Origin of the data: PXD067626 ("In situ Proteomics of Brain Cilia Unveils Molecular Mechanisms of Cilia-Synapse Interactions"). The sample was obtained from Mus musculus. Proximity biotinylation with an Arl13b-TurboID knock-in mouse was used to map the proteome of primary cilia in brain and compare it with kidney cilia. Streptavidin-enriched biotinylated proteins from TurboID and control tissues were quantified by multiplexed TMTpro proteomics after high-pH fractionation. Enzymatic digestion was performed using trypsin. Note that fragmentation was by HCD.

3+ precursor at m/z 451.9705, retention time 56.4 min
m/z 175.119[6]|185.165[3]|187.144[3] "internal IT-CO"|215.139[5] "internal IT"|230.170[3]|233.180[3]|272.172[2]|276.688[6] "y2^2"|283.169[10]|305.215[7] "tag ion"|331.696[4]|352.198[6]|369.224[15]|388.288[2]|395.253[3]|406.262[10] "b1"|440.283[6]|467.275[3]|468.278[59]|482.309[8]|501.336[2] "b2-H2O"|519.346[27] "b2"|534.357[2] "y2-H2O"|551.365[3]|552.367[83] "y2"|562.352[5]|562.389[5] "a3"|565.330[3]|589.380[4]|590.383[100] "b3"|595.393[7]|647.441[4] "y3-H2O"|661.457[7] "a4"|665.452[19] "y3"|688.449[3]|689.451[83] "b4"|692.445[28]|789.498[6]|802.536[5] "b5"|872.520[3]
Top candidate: (tmtpro)-TLAVITK(tmtpro) (prob. 90%)
Molecular formula: C50[13C]14H114N10[15N]4O16
Calculated mass: 1352.8888 Da
Precursor mass error: +0.6 ppm
Species: Mus musculus
Observed mass: 1352.890 Da
Likely also present: (tmtpro)-YPPPLIPPR [z=3] - y1 (175.119), y2 (272.172), y3 (369.224), y4 (482.309), b2 (565.330), y5 (595.393), y6 (692.445), y7 (789.498), b5 (872.520)